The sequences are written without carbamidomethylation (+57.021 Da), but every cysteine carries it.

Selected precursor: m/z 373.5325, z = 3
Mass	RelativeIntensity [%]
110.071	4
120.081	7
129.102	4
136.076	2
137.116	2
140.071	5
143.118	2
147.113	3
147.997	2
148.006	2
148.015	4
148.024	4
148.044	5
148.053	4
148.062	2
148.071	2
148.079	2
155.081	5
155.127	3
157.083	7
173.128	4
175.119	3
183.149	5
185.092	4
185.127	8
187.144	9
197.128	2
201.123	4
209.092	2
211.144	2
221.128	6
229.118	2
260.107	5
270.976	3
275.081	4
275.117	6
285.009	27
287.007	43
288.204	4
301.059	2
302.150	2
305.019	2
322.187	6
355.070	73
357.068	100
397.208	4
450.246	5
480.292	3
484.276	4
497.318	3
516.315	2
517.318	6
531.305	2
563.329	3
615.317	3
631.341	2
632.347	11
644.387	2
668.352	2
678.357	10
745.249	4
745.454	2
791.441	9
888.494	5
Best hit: ETPLDLQHR[+10.0083] - 0.90
Formula: C41[13C]6H77N11[15N]4O16; Precursor error: +0.1 ppm; Source protein: Chitobiosyldiphosphodolichol beta-mannosyltransferase (ALG1, Q9BT22); Neutral mass: 1117.576 Da; Order not fixed by the main ion series: E1-T2
Ion assignments:
y1	185.127
y2	322.187
y3	450.246
y4	563.329
y5	678.357
y6	791.441
y7	888.494
H immonium	110.071

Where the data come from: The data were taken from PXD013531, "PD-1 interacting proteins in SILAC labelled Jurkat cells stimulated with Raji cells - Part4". Taxonomy: Homo sapiens. Sample details: strain: Jurkat T cells with heavy-labelled Raji B cells; material: PD-1-OST affinity-purified complexes from cell lysate; extract: Strep-Tactin affinity purification. Protein digestion was performed with trypsin. Spectra from Orbitrap Fusion Lumos. Processing: isotope clusters collapsed and converted to charge 1; other peaks left as measured.